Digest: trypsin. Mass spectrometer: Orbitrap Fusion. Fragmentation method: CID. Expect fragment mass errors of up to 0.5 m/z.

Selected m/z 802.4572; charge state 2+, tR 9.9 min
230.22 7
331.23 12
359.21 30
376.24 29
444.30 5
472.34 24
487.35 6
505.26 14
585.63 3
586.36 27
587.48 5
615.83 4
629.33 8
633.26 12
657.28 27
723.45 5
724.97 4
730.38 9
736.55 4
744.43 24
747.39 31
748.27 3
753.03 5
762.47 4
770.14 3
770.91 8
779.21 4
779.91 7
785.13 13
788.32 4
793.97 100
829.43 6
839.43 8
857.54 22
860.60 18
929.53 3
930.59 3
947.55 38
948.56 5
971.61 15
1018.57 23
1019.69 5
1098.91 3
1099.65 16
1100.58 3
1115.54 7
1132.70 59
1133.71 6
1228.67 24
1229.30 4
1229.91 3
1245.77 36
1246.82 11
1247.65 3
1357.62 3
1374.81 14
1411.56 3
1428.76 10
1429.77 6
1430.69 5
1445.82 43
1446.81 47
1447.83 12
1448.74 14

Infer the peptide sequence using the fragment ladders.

A neutral mass of 1602.900 Da follows from the precursor at m/z 802.4572 with charge 2+.

The y ladder begins at 19.018 (water plus a proton) and is read from the C-terminus:
y1 376.24: +357.22 = K(+229.16)
y2 505.26: +129.02 = E
y3 633.26: +128.00 = Q
y4 747.39: +114.13 = N
y5 860.60: +113.21 = L/I
y6 947.55: +86.95 = S
y7 1018.57: +71.02 = A
y8 1132.70: +114.13 = N
y9 1245.77: +113.07 = L/I
MH+ - last y ion: 358.14 = E with the terminal +229.16

Starting from a proton (1.007), the b series reads from the N-terminus:
b1 359.21: +358.20 = E with the terminal +229.16
b2 472.34: +113.13 = L/I
b3 586.36: +114.02 = N
b4 657.28: +70.92 = A
b5 744.43: +87.15 = S
b6 857.54: +113.11 = L/I
b7 971.61: +114.07 = N
b8 1099.65: +128.04 = Q
b9 1228.67: +129.02 = E
MH+ less water exceeds the last b ion by 357.23, corresponding to K(+229.16)

It matches (+229.16)-EINASLNQEK(+229.16), which is 1602.898 Da by calculation. The masses do not tell L from I, so that choice is not read from the ladders.

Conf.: 99%
Matched peaks: a1 (331.23); b1 (359.21); y1 (376.24); a2 (444.30); b2 (472.34); y2-H2O (487.35); y2 (505.26); b3 (586.36); b3+i (587.48); a4 (629.33); y3 (633.26); b4 (657.28); y4-NH3 (730.38); b5 (744.43); y4 (747.39); y4+i (748.27); a6 (829.43); b6-H2O (839.43); b6 (857.54); y5 (860.60); y6-H2O (929.53); y6-NH3 (930.59); y6 (947.55); y6+i (948.56); b7 (971.61); y7 (1018.57); y7+i (1019.69); b8 (1099.65); b8+i (1100.58); y8-NH3 (1115.54); y8 (1132.70); y8+i (1133.71); b9 (1228.67); y9 (1245.77); y9+i (1246.82)